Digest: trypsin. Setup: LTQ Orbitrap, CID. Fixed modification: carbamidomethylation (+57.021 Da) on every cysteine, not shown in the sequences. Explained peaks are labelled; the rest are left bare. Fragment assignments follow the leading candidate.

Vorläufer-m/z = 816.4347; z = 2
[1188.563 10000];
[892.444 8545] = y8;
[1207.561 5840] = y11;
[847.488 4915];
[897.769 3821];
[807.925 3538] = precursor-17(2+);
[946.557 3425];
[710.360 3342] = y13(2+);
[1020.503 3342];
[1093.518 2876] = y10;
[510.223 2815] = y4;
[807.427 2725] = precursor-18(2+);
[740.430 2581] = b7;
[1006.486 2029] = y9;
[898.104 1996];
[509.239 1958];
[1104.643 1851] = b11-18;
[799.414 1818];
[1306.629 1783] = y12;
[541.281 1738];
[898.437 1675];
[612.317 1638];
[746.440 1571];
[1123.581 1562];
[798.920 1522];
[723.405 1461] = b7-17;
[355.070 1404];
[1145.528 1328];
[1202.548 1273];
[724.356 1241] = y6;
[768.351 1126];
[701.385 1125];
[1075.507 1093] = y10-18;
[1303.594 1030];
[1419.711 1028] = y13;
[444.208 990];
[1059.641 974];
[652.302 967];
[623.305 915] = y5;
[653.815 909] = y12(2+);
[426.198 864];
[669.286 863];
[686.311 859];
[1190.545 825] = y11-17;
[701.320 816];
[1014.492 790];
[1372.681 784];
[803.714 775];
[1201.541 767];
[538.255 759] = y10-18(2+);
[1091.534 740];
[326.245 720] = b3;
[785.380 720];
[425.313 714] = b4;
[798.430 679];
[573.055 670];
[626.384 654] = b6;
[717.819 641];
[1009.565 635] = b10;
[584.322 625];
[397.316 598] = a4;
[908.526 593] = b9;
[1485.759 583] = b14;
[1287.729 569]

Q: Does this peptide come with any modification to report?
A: Yes, report oxidation on M12.

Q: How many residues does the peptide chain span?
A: A total of 15 residues.

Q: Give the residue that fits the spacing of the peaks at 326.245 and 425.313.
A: Observed difference: 99.068. Matching residue: valine (V). Residue mass: 99.068.

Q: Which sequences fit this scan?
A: VILVNSNPATIM(+15.99)TDK
Estimated confidence: 99%